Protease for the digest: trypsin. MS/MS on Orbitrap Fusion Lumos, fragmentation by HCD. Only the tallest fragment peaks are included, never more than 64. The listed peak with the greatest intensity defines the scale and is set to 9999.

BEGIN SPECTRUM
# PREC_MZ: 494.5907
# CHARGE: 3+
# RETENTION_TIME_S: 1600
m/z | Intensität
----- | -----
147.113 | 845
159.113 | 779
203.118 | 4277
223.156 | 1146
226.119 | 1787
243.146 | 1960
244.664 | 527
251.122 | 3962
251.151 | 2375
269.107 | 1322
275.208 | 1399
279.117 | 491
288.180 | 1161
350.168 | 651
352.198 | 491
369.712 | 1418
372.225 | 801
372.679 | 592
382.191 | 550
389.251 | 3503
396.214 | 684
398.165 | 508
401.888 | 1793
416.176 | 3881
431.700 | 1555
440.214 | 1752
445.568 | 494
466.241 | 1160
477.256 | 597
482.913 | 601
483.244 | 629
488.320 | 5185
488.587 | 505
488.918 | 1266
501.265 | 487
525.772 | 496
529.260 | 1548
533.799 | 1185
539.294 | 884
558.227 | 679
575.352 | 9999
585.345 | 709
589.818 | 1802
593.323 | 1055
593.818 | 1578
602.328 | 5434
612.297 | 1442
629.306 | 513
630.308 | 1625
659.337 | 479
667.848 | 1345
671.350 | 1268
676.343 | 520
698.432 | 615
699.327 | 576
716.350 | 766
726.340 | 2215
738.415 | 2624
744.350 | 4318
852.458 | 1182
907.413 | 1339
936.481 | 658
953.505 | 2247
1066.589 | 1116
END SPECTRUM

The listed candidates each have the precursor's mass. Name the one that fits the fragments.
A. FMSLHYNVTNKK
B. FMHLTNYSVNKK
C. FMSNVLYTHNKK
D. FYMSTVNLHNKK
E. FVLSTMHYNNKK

B

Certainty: confident, 99%
Assignments: {"y1": 147.113, "y2": 275.208, "y3": 389.251, "y4": 488.320, "y4 2+": 244.664, "y5": 575.352, "y5 2+": 288.180, "y6": 738.415, "y6 2+": 369.712, "y7": 852.458, "y8": 953.505, "y8 2+": 477.256, "y9": 1066.589, "y9 2+": 533.799, "y10 2+": 602.328, "y10 3+": 401.888, "y11 2+": 667.848, "y11 3+": 445.568, "b2": 279.117, "b3": 416.176, "b4": 529.260, "b5": 630.308, "b6": 744.350, "b6 2+": 372.679, "b7": 907.413, "y3-NH3": 372.225, "y8-NH3": 936.481, "y10-H2O 2+": 593.323, "y10-NH3 2+": 593.818, "b3-H2O": 398.165, "b5-H2O": 612.297, "b6-H2O": 726.340, "a2": 251.122, "a4": 501.265, "a6": 716.350, "precursor-H2O 3+": 488.587, "precursor-NH3 3+": 488.918, "int. HL-CO": 223.156, "int. NK": 243.146, "int. HL": 251.151, "int. MH": 269.107, "int. HLT": 352.198, "int. MHL": 382.191, "int. HLTN": 466.241}